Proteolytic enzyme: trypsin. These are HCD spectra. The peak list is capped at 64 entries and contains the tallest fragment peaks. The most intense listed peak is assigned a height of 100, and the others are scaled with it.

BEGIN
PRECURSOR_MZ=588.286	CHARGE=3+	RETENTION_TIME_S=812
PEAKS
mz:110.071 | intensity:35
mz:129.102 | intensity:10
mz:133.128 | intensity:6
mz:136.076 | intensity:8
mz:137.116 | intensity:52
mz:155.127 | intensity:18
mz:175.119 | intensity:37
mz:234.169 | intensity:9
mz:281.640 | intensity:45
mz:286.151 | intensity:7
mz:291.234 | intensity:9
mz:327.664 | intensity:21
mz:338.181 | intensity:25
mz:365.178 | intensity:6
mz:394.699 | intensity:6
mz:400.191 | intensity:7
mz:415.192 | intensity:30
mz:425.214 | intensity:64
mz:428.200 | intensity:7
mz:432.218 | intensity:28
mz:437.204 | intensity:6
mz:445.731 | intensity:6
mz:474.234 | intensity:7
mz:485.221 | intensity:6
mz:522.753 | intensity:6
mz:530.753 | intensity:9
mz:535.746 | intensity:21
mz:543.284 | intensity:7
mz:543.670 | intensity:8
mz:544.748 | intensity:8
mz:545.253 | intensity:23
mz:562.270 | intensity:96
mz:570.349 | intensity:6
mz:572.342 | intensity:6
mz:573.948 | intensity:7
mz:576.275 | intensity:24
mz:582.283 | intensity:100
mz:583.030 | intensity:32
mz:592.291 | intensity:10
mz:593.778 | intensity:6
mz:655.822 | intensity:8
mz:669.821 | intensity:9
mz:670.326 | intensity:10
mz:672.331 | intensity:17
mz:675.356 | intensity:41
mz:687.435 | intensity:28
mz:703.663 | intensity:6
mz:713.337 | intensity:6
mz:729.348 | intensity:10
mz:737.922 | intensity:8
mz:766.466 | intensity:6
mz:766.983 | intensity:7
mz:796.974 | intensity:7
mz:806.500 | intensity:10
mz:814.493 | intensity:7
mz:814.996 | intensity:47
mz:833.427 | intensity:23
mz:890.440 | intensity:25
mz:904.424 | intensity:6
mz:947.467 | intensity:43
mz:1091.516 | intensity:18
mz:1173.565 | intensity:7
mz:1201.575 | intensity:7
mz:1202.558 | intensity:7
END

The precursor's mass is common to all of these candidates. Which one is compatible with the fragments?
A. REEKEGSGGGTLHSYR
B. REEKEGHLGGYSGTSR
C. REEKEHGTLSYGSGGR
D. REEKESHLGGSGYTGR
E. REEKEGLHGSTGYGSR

A
Ion types: b and y; matched: 23 for A, 9 for B, 6 for C, 7 for D and 9 for E.

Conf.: 99%
Fragment matches: 110.071 H immonium; 136.076 Y immonium; 175.119 y1; 281.640 y4^2; 286.151 b2; 327.664 b5-18^2; 338.181 y2; 365.178 b6^2; 415.192 b3; 425.214 y3; 428.200 b8-18^2; 437.204 b8^2; 445.731 y8^2; 474.234 y9^2; 485.221 b10-18^2; 535.746 b11-18^2; 543.284 b4; 544.748 b11^2; 545.253 y4-17; 562.270 y4; 582.283 p-18^3; 592.291 b12-18^2; 669.821 b13^2; 670.326 b13^2 13C; 672.331 b5; 675.356 y5; 713.337 b14^2; 729.348 b6; 833.427 y7; 890.440 y8; 947.467 y9; 1091.516 y11; 1201.575 b12; 1202.558 y12-18